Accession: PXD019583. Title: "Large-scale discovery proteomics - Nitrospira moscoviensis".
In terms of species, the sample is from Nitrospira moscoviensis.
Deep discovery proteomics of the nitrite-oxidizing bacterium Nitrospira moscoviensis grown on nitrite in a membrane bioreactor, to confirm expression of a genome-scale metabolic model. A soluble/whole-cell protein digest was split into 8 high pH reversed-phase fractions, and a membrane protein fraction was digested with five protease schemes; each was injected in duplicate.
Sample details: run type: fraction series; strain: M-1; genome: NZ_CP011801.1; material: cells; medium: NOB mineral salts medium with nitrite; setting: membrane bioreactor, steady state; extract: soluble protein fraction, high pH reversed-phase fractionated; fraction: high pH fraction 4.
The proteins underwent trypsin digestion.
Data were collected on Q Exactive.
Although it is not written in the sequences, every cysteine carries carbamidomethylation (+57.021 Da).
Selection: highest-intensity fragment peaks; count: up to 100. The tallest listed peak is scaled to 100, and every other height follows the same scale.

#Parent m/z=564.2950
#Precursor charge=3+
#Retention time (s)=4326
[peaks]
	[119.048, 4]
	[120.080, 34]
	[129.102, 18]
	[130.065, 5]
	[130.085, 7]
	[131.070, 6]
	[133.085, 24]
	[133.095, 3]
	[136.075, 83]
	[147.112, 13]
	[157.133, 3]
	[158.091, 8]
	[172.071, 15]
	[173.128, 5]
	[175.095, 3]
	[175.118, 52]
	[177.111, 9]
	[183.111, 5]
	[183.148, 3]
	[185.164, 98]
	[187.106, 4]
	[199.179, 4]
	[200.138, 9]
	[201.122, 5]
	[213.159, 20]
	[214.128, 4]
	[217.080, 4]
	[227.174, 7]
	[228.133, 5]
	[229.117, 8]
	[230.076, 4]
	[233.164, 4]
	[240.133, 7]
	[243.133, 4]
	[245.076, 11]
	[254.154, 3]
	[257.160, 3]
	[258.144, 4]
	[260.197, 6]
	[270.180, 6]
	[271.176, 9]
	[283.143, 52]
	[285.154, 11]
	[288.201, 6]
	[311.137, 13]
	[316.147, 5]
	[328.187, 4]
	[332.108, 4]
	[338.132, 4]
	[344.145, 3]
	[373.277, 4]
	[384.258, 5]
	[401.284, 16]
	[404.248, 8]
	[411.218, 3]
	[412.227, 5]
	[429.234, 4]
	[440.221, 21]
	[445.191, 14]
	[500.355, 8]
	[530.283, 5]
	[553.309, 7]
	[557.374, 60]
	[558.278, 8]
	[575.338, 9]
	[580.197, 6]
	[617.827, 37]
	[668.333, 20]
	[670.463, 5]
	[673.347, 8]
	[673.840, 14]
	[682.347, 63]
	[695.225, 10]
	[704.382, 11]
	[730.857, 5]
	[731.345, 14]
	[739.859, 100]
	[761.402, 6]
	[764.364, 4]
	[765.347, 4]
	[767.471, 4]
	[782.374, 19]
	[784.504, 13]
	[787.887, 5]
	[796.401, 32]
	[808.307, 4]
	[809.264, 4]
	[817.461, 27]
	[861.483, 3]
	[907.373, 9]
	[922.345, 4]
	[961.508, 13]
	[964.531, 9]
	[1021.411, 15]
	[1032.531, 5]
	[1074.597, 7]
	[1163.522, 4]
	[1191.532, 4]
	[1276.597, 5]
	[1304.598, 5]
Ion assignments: y1+ +R (175.118), y2+ +L (288.201), y3+ +L (401.284), y4+ +V (500.355), y5+ +G (557.374), y6+ +I (670.463), y7+ +N (784.504), y12++ (617.827), y13++ +E (682.347), y14++ +D (739.859), y15++ +L (796.401), b2+ +VL (213.159), b3+ +D (328.187), b9+ (907.373), b10+ +N (1021.411), b12+ +IG (1191.532), y1-NH3+ (158.091), y2-NH3+ (271.176), y3-NH3+ (384.258), y7-NH3+ (767.471), y9-NH3+ (961.508), y10-NH3+ (1032.531), y13-H2O++ (673.347), y13-NH3++ (673.840), y14-H2O++ (730.857), y14-NH3++ (731.345), y15-NH3++ (787.887), a2+ (185.164), a12+ (1163.522), LL-CO internal (199.179), NI-CO internal (200.138), LD-CO internal (201.122), DE-CO internal (217.080), LL internal (227.174), NI internal (228.133), LD internal (229.117), DE internal (245.076), IGV internal (270.180), NIG internal (285.154)
ID: VLDEGQAGDNIGVLLR with a sodium ion in place of a proton (+21.982 Da) (unlocalised) - 90%